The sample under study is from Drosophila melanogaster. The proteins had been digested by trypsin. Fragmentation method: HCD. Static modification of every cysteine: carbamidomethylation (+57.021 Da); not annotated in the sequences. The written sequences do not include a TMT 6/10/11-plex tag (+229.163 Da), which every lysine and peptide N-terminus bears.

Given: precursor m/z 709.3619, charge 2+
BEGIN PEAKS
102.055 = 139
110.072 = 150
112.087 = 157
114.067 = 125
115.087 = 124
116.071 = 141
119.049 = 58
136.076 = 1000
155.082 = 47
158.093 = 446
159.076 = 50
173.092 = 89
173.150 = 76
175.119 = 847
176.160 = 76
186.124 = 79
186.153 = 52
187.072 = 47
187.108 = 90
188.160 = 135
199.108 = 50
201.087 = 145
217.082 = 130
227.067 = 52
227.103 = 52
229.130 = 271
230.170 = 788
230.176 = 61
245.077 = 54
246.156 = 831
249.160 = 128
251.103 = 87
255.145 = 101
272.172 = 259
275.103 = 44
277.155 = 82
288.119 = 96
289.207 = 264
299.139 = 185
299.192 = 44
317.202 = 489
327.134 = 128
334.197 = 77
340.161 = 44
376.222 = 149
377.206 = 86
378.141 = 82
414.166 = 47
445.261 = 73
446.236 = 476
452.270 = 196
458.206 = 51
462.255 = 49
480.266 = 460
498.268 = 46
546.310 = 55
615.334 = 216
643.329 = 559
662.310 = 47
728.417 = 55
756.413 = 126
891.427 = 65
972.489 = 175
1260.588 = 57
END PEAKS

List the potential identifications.
SYYITDAEAR, probability 99%

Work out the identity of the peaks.
102.055 [imm. E], 112.087 [imm. R-NH3], 136.076 [imm. Y], 158.093 [y1-NH3], 159.076 [DA-CO internal], 173.092 [AE-CO internal], 175.119 [y1], 187.072 [DA internal], 201.087 [AE internal], 217.082 [TD internal], 229.130 [y2-NH3], 230.170 [cleaved tag], 246.156 [y2], 249.160 [YI-CO internal], 277.155 [YI internal], 288.119 [TDA internal], 289.207 [a1], 299.139 [YY-CO internal], 317.202 [b1], 327.134 [YY internal], 446.236 [y4], 452.270 [a2], 462.255 [b2-H2O], 480.266 [b2], 615.334 [a3], 643.329 [b3], 662.310 [y6], 728.417 [a4], 756.413 [b4], 972.489 [b6]

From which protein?
Uncharacterized protein, isoform I (Dmel\CG43736, M9PGK3), residues 204 to 213 (other genes whose proteins hold it: 3).

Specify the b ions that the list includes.
b1, b2, b3, b4 and b6.

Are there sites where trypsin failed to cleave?
No, none.